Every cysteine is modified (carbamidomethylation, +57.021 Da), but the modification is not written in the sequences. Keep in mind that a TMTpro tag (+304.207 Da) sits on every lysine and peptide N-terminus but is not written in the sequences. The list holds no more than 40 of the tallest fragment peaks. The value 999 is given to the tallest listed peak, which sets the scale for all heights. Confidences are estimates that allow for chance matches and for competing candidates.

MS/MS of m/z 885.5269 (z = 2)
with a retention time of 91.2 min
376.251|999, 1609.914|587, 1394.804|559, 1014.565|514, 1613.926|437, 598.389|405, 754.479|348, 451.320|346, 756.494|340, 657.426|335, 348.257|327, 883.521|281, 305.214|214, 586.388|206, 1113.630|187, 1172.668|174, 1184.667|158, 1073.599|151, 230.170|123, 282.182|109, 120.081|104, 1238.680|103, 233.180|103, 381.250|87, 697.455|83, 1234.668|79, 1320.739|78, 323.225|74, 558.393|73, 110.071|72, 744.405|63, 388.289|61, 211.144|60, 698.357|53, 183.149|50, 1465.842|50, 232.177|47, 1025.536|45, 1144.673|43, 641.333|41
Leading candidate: APLAVMEGVFK [confident, 99%]
Elemental formula: C70[13C]14H138N14[15N]4O20S
Error: -0.8 ppm
Bonds covered: 9 of 10
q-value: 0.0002
Protein: ubiquitinyl hydrolase 1 (Usp31, D3ZU27)
Residues: 936-946
Precursor neutral mass: 1769.039 Da
Annotated peaks: 120.081 (immonium F); 183.149 (internal-PL-CO); 211.144 (internal-PL); 282.182 (internal-PLA); 305.214 (whole tag); 348.257 (a1); 376.251 (b1); 381.250 (internal-PLAV); 451.320 (y1); 558.393 (a3); 586.388 (b3); 598.389 (y2); 641.333 (internal-PLAVME); 657.426 (b4); 697.455 (y3); 754.479 (y4); 756.494 (b5); 883.521 (y5); 1014.565 (y6); 1073.599 (b8); 1113.630 (y7); 1144.673 (a9); 1172.668 (b9); 1184.667 (y8); 1394.804 (y10)

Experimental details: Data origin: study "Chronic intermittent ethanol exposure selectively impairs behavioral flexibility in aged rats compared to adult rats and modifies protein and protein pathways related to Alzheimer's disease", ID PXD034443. The sample was taken from Rattus norvegicus. Recorded for this sample: material: hippocampus; time: aged (70 weeks old at start); tmt mix: ethanol gavage and water gavage rats; fraction: 16. Enzymatic digestion was performed using trypsin. MS used: Q Exactive HF.